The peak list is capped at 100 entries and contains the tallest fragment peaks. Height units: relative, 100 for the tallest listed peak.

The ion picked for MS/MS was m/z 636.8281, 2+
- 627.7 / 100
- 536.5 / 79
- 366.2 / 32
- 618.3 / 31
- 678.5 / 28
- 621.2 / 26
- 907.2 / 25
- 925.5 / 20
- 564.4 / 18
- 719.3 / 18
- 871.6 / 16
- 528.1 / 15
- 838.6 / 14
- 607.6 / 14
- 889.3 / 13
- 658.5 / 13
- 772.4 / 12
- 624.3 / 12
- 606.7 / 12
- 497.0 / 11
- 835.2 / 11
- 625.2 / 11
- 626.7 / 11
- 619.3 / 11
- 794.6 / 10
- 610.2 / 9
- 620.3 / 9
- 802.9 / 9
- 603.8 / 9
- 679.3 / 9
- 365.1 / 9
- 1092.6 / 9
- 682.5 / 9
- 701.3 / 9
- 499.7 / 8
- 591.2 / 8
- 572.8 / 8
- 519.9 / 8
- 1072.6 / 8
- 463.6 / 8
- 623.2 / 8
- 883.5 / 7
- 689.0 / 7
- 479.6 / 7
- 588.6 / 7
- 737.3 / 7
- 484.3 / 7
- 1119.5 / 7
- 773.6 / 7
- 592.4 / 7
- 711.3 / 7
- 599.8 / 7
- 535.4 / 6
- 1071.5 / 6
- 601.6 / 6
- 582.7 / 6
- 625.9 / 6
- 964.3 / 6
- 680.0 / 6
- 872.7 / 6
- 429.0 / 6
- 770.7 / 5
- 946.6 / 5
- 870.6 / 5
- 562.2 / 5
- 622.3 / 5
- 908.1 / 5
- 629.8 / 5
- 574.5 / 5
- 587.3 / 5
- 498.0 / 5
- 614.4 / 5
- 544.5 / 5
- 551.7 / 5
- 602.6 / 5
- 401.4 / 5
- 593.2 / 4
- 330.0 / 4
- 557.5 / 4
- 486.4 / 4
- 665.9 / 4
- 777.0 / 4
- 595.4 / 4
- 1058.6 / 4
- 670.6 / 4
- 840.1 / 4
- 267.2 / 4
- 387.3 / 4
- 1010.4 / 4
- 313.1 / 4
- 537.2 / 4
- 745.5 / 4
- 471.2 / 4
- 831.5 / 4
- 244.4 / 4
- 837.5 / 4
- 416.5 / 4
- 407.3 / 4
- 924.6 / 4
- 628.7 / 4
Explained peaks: 366.2 [y3 +GQR(+6)]; 536.5 [y5 +GL]; 607.6 [y6 +A]; 678.5 [y7 +A]; 838.6 [y8 +C(cam)]; 925.5 [y9 +S]; 1072.6 [y10 +F]; 595.4 [b5]; 794.6 [b8 +AAG]; 1092.6 [b11 +LGQ]; 719.3 [b7-H2O]; 946.6 [b10-H2O]; 407.3 [a4]; 627.7 [p-H2O²⁺]; 679.3 [y7 isotope]
Call: VTFSC(cam)AAGLGQR(+6) (99%)
Mods: carbamidomethylation on C5 and a heavy SILAC label on R12 | Chemical formula: C47[13C]6H87N17O17S | Monoisotopic mass: 1271.6388 Da | Mass error: +2.2 ppm | Explained intensity: 35% | Bond coverage: 9 of 11 | Order not fixed by the main ion series: V1-T2, G10-Q11

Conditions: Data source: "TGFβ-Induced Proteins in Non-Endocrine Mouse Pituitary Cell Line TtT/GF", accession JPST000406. Sample species: Mus musculus. Sample details: strain: TtT/GF; material: cultured cells; silac mix: vehicle (light) and TGFβ (heavy); fraction: fraction 24. Digestion protease: trypsin. MS used: LTQ Orbitrap. The fragment scans are low resolution (about ±0.5 m/z).